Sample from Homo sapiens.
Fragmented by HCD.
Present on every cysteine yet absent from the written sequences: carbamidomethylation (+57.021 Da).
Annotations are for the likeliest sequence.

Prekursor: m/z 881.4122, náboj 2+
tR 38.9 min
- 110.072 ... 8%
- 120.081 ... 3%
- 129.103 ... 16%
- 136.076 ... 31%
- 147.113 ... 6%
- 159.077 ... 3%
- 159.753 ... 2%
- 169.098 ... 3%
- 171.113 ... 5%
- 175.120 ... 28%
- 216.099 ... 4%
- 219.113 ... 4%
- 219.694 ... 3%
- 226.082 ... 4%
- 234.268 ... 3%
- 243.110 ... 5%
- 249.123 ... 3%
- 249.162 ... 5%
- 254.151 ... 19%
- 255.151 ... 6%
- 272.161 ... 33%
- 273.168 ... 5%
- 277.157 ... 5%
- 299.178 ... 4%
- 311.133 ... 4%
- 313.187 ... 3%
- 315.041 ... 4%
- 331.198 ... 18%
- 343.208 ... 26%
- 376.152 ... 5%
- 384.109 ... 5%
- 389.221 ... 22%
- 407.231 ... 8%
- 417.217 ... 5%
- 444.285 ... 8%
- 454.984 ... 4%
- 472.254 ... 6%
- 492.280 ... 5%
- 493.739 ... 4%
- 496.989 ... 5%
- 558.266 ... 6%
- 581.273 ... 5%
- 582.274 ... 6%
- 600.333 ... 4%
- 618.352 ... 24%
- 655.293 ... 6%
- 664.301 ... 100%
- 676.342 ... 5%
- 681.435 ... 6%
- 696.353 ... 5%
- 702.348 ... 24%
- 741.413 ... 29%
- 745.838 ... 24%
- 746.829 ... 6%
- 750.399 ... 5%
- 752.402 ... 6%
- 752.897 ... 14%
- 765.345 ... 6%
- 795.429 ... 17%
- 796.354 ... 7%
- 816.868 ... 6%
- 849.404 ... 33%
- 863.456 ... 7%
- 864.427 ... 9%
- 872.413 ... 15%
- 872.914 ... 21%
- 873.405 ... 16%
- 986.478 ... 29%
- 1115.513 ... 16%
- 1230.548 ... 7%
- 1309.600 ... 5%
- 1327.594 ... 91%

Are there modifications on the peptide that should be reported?
No modifications to list.

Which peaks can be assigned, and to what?
- 110.072: Imm-H
- 120.081: Imm-F
- 136.076: Imm-Y
- 159.077: internal-GT
- 169.098: internal-AP
- 171.113: b2+
- 175.120: y1+
- 249.123: internal-FT
- 254.151: b3-H2O+
- 272.161: b3+
- 343.208: y3+
- 376.152: internal-YPD
- 417.217: b4-H2O+
- 472.254: y4+
- 493.739: y8++
- 558.266: y9++
- 581.273: b10++
- 655.293: y11-H2O++
- 664.301: y11++
- 702.348: y6+
- 745.838: b13++
- 796.354: y13++
- 849.404: y7+
- 872.413: precursor-H2O++
- 872.914: precursor-H2O++ isotope
- 986.478: y8+
- 1115.513: y9+
- 1230.548: y10+
- 1309.600: y11-H2O+
- 1327.594: y11+

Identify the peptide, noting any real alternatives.
LGTYPDEHFTEEAPR (99%)

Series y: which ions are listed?
y1, y3, y4, y6, y7, y8, y9, y10, y11 and y13.

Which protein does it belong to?
Polyunsaturated fatty acid lipoxygenase ALOX15B (ALOX15B, O15296), residues 620 to 634 (shared; other genes: 1).

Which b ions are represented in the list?
b2, b3, b10 and b13.